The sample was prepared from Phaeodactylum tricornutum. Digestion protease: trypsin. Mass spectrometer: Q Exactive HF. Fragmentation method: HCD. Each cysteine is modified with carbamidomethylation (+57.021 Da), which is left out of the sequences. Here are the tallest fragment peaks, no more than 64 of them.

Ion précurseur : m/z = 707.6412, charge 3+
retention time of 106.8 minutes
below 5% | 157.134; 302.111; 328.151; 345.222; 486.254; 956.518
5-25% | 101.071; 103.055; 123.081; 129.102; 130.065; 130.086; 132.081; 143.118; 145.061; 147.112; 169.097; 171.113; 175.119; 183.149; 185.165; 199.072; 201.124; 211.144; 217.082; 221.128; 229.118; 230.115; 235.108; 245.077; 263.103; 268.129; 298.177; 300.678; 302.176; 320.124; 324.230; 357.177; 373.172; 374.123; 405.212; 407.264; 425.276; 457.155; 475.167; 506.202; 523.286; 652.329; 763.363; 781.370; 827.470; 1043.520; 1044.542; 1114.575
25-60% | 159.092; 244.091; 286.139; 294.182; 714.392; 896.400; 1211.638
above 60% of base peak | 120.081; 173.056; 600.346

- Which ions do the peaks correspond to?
  147.11 y1 +K
294.18 y2 +F
523.29 y4 +TQ
652.33 y5 +E
781.37 y6 +E
896.40 y7 +D
173.06 b2 +N[Deamidated]G
244.09 b3 +A
357.18 b4 +I
129.10 y1-H2O
130.09 y1-NH3
405.21 y3-NH3
763.36 y6-H2O
145.06 a2
320.12 int DFG
475.17 int DEET
506.20 int DFGW
101.07 imm(Q)
120.08 imm(F)
159.09 imm(W)

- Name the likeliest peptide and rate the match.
  N[Deamidated]GAIDFGWDTFDEETQFK [near certain, 98%]

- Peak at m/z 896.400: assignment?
  m/z 896.400 represents y7, namely the last 7 residues (DEETQFK), charge 1+.

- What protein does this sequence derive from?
  Fucoxanthin-chlorophyll a-c binding protein C, chloroplastic (FCPC, Q08586), residues 148 to 165 (shared; other genes: 5).

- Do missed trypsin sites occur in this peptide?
  No missed cleavages.

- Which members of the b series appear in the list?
  b2, b3 and b4.